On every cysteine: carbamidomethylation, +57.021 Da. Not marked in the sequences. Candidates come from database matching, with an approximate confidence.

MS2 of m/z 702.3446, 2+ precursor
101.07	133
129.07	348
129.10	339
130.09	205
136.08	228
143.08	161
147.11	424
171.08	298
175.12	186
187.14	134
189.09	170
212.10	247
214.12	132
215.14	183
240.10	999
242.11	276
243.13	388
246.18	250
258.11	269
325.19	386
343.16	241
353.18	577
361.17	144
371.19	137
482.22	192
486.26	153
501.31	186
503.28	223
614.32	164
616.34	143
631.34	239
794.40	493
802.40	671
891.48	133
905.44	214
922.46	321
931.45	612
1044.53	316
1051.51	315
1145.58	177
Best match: (pyro)-QQIEQYQQEVK
Certainty: 99%
Modified residues: cyclisation to pyroglutamate on the N-terminus
Formula: C61H94N16O22
Mass error: +1.3 ppm
Explained intensity: 62%
Bonds covered: 8 of 10
Protein: ATP synthase subunit alpha, chloroplastic (atpA, P56294)
Location: 15-25
Species: Chlorella vulgaris
Measured neutral mass: 1402.675 Da
Stretches of unproven order: Q1-Q2, Q8-E9
Matched peaks:
240.10	b2
353.18	b3
794.40	y6
147.11	y1
243.13	internal-IE
325.19	a3
129.10	y1-H2O
922.46	y7
1051.51	y8
258.11	internal-EQ
246.18	y2
212.10	a2
631.34	y5
136.08	immonium Y
503.28	y4
905.44	y7-NH3
130.09	y1-NH3
482.22	b4
215.14	internal-IE-CO
614.32	y5-NH3
486.26	y4-NH3
371.19	internal-QIE
101.07	immonium Q

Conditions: Organism: Chlorella vulgaris. Experimental condition: material: whole cells; treatment: spark discharge; extract: pellet; time: directly processed. The digest was prepared with trypsin. Spectra were acquired by HCD fragmentation; the instrument was Q Exactive.